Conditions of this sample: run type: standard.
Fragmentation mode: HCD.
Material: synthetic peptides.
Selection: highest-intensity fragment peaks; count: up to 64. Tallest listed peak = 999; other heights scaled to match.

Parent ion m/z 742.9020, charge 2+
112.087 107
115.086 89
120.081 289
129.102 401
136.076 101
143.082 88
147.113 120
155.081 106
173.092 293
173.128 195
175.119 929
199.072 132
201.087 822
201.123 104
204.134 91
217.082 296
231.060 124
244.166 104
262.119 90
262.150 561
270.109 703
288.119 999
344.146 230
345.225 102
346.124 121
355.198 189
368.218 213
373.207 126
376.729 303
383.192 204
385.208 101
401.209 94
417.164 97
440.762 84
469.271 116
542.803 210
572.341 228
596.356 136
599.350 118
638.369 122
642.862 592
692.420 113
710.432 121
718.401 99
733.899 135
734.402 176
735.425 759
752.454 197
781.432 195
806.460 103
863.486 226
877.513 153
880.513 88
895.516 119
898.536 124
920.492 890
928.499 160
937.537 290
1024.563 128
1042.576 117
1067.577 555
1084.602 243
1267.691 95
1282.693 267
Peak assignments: 175.119 -> y1 +R | 345.225 -> y3 +AV | 752.454 -> y7 | 376.729 -> y7^2 | 880.513 -> y9 +GA | 440.762 -> y9^2 | 937.537 -> y10 +G | 469.271 -> y10^2 | 1084.602 -> y11 +F | 542.803 -> y11^2 | 599.350 -> y12^2 +L | 642.862 -> y13^2 +S | 201.087 -> b2 +AE | 288.119 -> b3 +S | 401.209 -> b4 +L | 638.369 -> y6-17 | 735.425 -> y7-17 | 368.218 -> y7-17^2 | 806.460 -> y8-17 | 863.486 -> y9-17 | 920.492 -> y10-17 | 1067.577 -> y11-17 | 1267.691 -> y13-17 | 270.109 -> b3-18 | 383.192 -> b4-18 | 173.092 -> a2 | 373.207 -> a4 | 733.899 -> parent-18^2 | 734.402 -> parent-17^2 | 155.081 -> PG internal | 173.128 -> SL-28 internal | 199.072 -> ES-18 internal | 201.123 -> SL internal | 217.082 -> ES internal | 262.119 -> FGG internal | 112.087 -> immonium R-17 | 120.081 -> immonium F
Candidate: AESLFGGAPGPRAVR
How sure: 99%
Modified residues: none
Chemical formula: C65H105N21O19
Monoisotopic mass: 1483.7896 Da
Mass error: -0.1 ppm
Cleavages seen: 8 of 14
Residues the ladder does not order: A1-E2, G7-A8, P9-R12, A13-V14